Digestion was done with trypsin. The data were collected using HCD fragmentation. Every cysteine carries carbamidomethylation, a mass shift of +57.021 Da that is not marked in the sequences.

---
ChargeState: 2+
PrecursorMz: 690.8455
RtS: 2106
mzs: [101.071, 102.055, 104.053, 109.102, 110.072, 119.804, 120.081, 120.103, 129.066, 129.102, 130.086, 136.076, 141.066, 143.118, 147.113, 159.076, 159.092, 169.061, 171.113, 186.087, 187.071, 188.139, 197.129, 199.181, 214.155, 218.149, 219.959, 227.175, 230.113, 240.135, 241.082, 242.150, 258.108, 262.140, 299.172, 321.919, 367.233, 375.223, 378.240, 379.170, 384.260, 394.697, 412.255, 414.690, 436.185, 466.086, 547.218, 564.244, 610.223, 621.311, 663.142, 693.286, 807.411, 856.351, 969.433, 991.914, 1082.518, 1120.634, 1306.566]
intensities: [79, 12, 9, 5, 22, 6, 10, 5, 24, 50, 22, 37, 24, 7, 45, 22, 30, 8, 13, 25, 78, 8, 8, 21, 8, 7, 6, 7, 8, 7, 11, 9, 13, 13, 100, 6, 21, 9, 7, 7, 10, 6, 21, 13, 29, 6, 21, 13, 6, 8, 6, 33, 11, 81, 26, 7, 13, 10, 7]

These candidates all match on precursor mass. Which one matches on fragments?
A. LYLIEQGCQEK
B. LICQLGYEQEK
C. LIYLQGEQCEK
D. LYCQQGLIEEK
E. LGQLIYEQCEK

E fits best. Count of matched b and y ions: 2 for A, 2 for B, 5 for C, 1 for D and 10 for E.

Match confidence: 99%
Annotation: 101.071 is immonium Q, 102.055 is immonium E, 129.102 is y1-H2O, 130.086 is y1-NH3, 136.076 is immonium Y, 143.118 is a2, 147.113 is y1, 171.113 is b2, 186.087 is int GQ, 199.181 is int LI-CO, 214.155 is int QL-CO, 227.175 is int LI, 230.113 is int EQ-CO, 242.150 is int QL, 258.108 is int EQ, 299.172 is b3, 384.260 is a4, 412.255 is b4, 436.185 is y3, 547.218 is y4-NH3, 564.244 is y4, 693.286 is y5, 856.351 is y6, 969.433 is y7, 1082.518 is y8